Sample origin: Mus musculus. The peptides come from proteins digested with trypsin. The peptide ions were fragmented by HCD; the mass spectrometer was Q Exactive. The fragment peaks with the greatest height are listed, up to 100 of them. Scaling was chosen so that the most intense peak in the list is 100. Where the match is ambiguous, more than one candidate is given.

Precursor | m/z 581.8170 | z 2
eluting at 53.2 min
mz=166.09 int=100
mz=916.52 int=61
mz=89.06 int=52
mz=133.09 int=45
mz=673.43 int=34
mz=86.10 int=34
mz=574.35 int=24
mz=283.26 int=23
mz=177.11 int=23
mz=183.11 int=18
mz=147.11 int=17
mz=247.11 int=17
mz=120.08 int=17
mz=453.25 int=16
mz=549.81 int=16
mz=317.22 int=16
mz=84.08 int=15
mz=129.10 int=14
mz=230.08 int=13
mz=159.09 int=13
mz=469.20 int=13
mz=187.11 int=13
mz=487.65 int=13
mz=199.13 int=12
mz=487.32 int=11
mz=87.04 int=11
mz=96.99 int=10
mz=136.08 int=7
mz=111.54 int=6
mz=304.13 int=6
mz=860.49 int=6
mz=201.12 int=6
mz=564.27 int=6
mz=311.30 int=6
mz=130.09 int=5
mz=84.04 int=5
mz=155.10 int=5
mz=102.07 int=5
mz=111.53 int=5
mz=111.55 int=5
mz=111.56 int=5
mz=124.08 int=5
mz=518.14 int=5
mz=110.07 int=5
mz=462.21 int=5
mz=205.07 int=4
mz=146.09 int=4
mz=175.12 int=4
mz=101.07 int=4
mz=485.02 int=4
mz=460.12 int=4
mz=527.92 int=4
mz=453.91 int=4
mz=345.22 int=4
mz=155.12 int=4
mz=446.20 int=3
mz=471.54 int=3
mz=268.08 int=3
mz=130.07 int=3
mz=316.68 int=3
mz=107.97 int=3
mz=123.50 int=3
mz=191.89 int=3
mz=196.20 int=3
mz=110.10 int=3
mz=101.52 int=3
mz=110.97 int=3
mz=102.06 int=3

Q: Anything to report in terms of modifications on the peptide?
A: Yep: oxidation on M2.

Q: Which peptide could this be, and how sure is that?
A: VM(ox)GWVSGLGLK [99%]

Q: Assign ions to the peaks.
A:
- 84.08: immonium K-NH3
- 86.10: immonium L/I
- 129.10: y1-H2O
- 130.09: y1-NH3
- 147.11: y1
- 159.09: immonium W
- 183.11: b2-CH4SO
- 247.11: b2
- 304.13: b3
- 317.22: y3
- 487.32: y5
- 549.81: prec-CH4SO 2+
- 574.35: y6
- 673.43: y7
- 916.52: y9

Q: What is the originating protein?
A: Liprin-alpha-3 (Ppfia3, P60469), residues 1046 to 1056.

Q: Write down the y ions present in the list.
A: y1, y3, y5, y6, y7 and y9.